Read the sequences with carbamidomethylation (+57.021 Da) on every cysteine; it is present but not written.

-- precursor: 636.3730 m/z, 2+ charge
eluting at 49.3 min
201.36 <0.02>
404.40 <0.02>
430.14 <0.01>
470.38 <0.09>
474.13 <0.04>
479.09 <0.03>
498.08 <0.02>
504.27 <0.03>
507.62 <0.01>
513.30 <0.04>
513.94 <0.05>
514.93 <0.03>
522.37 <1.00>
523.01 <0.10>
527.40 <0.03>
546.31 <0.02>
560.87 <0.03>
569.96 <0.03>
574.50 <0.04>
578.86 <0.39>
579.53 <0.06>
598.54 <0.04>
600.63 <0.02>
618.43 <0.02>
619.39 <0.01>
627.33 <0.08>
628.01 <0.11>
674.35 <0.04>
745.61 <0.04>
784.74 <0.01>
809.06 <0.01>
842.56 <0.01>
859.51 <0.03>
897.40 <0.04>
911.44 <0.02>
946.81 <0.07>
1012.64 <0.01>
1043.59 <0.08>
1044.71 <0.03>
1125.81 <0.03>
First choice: DLPSNFKPIIK (high, 99%)
Elemental formula: C60H98N14O16 | Mass error: +2.3 ppm | Explained intensity: 73% | Bond coverage: 9 of 10 | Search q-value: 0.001 | Specificity: one end was not made by the enzyme | Residues the ladder does not order: P8-I9
Peak assignments: y4 470.38, y8++ 474.13, y9++ 522.37, b5 527.40, y10-H2O++ 569.96, y10++ 578.86, y5 598.54, prec-H2O++ 627.33, b6 674.35, y6 745.61, y7 859.51, y8 946.81, b9 1012.64, y9 1043.59, y9 isotope 1044.71, b10 1125.81

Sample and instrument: The sample analysed here came from Oncorhynchus mykiss. Recorded for this sample: material: egg; extract: 1% SDS lysate, in-gel trypsin digest. Proteins were proteolysed with trypsin. Spectra were recorded on LTQ Orbitrap Elite using CID fragmentation. MS2 resolution: low (0.5 m/z tolerance).